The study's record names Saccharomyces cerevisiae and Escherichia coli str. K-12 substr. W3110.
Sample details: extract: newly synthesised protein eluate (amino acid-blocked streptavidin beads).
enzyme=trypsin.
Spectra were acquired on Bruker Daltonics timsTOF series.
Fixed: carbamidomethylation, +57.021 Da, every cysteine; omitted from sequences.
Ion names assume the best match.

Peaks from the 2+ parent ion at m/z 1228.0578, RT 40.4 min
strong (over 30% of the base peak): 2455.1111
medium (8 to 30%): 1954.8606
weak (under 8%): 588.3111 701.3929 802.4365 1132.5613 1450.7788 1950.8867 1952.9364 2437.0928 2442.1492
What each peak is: 588.3111 (y5); 701.3929 (y6); 802.4365 (y7); 2455.1111 (precursor)
Best match: LCEGSCTLNDEFGAVTIGNIER
Conf.: 60%
Competing matches: something else, 40%
Neutral mass: 2454.101 Da